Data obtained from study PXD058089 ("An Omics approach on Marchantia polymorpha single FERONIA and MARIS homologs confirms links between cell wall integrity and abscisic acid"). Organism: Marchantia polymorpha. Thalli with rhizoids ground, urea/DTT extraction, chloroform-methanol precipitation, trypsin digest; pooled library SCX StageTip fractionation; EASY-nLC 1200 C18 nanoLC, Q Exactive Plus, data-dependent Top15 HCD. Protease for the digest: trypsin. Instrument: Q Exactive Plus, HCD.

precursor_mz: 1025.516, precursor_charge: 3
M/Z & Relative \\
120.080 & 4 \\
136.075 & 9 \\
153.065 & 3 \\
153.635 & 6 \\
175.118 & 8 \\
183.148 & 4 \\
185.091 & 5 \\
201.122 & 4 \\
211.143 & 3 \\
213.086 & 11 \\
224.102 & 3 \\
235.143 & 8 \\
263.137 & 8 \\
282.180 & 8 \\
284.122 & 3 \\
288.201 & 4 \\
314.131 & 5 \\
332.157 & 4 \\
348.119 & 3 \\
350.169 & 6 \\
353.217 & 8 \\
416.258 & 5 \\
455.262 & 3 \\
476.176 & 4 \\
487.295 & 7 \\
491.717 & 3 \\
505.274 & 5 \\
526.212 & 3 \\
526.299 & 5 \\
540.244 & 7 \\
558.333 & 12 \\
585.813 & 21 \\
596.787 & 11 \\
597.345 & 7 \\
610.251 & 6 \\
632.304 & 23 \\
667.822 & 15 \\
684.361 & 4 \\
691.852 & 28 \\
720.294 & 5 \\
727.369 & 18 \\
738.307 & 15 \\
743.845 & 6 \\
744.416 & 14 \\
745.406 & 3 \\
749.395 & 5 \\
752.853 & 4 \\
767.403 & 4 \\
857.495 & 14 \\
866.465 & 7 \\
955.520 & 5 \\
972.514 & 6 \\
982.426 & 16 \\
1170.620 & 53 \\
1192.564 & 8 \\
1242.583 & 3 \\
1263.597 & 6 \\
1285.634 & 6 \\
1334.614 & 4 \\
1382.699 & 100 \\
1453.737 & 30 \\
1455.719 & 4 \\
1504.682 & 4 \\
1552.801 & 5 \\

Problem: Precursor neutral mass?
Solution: First m/z − 1.00728, then × 3: 3073.526 Da.

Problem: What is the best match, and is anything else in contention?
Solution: VYSMEQPFPLAASTVAPDPTDLWAAQIR
ID confidence: 0.99

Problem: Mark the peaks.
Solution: y12 = 1382.699; y10 = 1170.620; y13 = 1453.737; y12²⁺ = 691.852; y10²⁺ = 585.813; y13²⁺ = 727.369; b8 = 982.426; b6 = 738.307; y7 = 857.495; y6 = 744.416; y5 = 558.333; int. PD = 213.086; Y immonium = 136.075; a2 = 235.143; int. PLA = 282.180; int. PLAA = 353.217; b2 = 263.137; y1 = 175.118; b10 = 1192.564; y4 = 487.295; b5 = 610.251; b11 = 1263.597; b3 = 350.169; y8 = 972.514; y11 = 1285.634; int. DPT = 314.131; int. PD-CO = 185.091; y3 = 416.258; b6-H2O = 720.294; int. PFPLA = 526.299; y14 = 1552.801; int. SMEQ = 476.176; b3-H2O = 332.157; int. TV = 201.122; int. PL-CO = 183.148; y2 = 288.201; F immonium = 120.080; int. APD = 284.122; int. PDPTD = 526.212; int. SME = 348.119; int. PL = 211.143; int. PFPL = 455.262